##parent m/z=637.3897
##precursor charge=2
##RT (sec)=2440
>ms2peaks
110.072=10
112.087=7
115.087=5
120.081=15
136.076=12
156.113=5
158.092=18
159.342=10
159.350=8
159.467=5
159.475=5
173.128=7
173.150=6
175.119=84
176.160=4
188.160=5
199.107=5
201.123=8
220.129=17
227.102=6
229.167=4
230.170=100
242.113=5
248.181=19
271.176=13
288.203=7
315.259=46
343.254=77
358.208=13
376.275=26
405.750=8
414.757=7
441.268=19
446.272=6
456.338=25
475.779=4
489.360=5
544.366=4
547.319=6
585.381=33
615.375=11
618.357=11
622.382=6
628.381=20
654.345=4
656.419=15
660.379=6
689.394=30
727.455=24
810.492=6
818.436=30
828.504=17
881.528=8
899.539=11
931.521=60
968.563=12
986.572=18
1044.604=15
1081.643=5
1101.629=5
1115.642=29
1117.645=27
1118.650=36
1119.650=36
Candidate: [TMT6plex]-ILEAATASLR
Estimated confidence: 99%
Modifications: a TMT 6/10/11-plex tag on the N-terminus; Calculated monoisotopic mass: 1272.7604 Da; Matched intensity: 65%; Residues the ladder does not order: none
Peak identities: 175.12 is y1 | 288.20 is y2 | 446.27 is y4 | 547.32 is y5 | 618.36 is y6 | 689.39 is y7 | 818.44 is y8 | 931.52 is y9 | 343.25 is b1 | 456.34 is b2 | 585.38 is b3 | 656.42 is b4 | 727.46 is b5 | 828.50 is b6 | 899.54 is b7 | 986.57 is b8 | 158.09 is y1-NH3 | 271.18 is y2-NH3 | 358.21 is y3-NH3 | 810.49 is b6-H2O | 881.53 is b7-H2O | 968.56 is b8-H2O | 1081.64 is b9-H2O | 315.26 is a1 | 628.38 is parent-H2O 2+ | 173.13 is int. SL-CO | 201.12 is int. SL | 112.09 is R-NH3 immonium | 230.17 is tag ion

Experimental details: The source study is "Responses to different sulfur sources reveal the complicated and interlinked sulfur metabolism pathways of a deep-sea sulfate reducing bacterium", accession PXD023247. Species sampled: Oceanidesulfovibrio marinus. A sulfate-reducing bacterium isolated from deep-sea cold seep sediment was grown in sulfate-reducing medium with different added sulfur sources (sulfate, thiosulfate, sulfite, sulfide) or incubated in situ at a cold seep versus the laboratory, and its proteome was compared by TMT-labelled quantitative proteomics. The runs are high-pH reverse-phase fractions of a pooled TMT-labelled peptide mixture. Sample conditions: run type: fraction series; strain: CS1; material: cells. Digestion of the proteins employed trypsin. Mass spectrometer Q Exactive Plus, fragmentation HCD.